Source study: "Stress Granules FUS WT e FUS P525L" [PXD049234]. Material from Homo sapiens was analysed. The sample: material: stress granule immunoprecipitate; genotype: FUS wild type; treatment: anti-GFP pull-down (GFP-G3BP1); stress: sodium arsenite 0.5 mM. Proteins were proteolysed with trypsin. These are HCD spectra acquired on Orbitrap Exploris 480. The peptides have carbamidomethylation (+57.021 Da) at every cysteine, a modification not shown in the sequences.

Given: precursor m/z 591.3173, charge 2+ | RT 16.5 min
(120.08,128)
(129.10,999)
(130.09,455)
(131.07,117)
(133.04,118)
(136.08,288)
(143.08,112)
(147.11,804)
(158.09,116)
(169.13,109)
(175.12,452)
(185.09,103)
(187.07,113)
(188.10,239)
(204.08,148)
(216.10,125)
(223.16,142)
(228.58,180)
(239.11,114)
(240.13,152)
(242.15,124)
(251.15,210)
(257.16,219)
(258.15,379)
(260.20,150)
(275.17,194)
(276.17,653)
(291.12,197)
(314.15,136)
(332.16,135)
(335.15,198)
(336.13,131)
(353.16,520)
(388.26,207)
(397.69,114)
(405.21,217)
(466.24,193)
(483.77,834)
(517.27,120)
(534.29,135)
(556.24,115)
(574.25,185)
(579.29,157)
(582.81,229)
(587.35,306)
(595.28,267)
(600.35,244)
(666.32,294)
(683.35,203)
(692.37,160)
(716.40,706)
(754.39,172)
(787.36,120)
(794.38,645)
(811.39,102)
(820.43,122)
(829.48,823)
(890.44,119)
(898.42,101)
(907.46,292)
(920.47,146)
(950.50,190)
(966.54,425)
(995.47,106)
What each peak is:
147.11: y1
275.17: y2
388.26: y3
587.35: y5
716.40: y6
829.48: y7
966.54: y8
483.77: y8(2+)
534.29: y9(2+)
216.10: b2
353.16: b3
466.24: b4
595.28: b5
666.32: b6
794.38: b7
397.69: b7(2+)
907.46: b8
129.10: y1-H2O
130.09: y1-NH3
257.16: y2-H2O
258.15: y2-NH3
335.15: b3-H2O
336.13: b3-NH3
890.44: b8-NH3
188.10: a2
582.81: parent-NH3(2+)
223.16: int HL-CO
239.11: int TH
242.15: int QL
251.15: int HL
Match: NTHLEAQLQK
How sure: very strong
Close rivals: none found
Mass error: +0.0 ppm | Intensity explained: 64% | Source protein: Centrosome-associated protein CEP250 (CEP250, Q9BV73) | Organism: Homo sapiens | Neutral mass: 1180.620 Da | Residues whose order the peaks leave open: none